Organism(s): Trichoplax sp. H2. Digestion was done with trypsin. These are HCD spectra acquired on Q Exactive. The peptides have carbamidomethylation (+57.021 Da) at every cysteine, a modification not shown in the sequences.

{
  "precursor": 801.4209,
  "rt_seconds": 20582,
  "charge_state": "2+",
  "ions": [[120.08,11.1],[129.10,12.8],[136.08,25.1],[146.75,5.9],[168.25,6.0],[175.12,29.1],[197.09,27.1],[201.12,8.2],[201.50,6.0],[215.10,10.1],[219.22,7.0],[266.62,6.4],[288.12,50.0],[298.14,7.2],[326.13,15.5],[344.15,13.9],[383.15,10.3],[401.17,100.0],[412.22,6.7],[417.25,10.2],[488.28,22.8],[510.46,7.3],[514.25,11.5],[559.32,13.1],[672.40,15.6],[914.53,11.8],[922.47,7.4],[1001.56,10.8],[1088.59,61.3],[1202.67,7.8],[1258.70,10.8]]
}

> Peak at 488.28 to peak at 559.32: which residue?
With a residue mass of 71.04, alanine (A) matches the gap of 71.04.

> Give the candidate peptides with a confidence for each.
  (+42.01)-ATEGISSLELAALER	confident

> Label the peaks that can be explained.
175.12 y1, 197.09 b2-H2O, 201.12 internal-IS, 215.10 b2, 288.12 internal-TEG, 326.13 b3-H2O, 344.15 b3, 383.15 b4-H2O, 401.17 b4, 417.25 y3, 488.28 y4, 514.25 b5, 559.32 y5, 672.40 y6, 914.53 y8, 1001.56 y9, 1088.59 y10, 1258.70 y12

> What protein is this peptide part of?
Coiled-coil domain-containing protein 12 (TRIADDRAFT_53602, B3RPN4, Trichoplax adhaerens), residues 2 to 16.

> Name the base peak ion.
The peak at m/z 401.17 comes from b4, that is, the first 4 residues (ATEG), charge 1+.

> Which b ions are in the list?
b2, b3, b4 and b5.